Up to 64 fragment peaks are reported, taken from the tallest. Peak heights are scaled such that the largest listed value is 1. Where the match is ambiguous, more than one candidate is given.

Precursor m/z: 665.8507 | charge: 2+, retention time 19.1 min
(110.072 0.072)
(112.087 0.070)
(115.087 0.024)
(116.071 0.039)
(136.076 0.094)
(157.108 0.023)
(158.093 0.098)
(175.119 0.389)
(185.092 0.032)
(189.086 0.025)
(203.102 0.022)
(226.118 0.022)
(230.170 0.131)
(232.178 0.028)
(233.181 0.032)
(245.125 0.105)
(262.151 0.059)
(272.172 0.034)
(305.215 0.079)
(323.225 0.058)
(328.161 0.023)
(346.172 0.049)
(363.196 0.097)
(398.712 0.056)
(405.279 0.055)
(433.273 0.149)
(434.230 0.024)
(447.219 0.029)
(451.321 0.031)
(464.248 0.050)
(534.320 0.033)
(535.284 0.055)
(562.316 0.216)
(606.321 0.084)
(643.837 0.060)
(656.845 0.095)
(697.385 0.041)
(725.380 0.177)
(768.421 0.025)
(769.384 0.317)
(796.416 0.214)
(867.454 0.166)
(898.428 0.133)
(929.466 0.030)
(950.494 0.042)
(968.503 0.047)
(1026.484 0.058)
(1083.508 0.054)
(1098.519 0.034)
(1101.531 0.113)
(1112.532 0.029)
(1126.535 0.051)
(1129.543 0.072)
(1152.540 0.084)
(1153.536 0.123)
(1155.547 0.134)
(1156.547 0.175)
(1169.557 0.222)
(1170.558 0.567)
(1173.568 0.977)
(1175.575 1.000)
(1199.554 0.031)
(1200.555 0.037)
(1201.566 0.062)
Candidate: [+304.2071]-QEYAATTSR (0.99)
PTMs: a TMTpro tag on the N-terminus; Chemical formula: C50[13C]7H92N14[15N]2O20; Explained intensity: 40%; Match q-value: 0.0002; Order taken from the database: none
Interpreted peaks:
112.087 immonium R-NH3
136.076 immonium Y
157.108 y1-H2O
158.093 y1-NH3
175.119 y1
245.125 y2-NH3
262.151 y2
305.215 tag ion
346.172 y3-NH3
363.196 y3
405.279 a1
433.273 b1
447.219 y4-NH3
464.248 y4
534.320 a2
535.284 y5
562.316 b2
606.321 y6
656.845 p-H2O 2+
697.385 a3
725.380 b3
768.421 a4
769.384 y7
796.416 b4
867.454 b5
898.428 y8
950.494 b6-H2O
968.503 b6

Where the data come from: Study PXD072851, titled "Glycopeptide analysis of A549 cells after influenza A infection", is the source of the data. Conditions of this sample: organism: Homo sapiens; influenza A virus; strain: A549; material: cells; fraction: F14. Proteolytic enzyme: trypsin. Note that fragmentation was by HCD.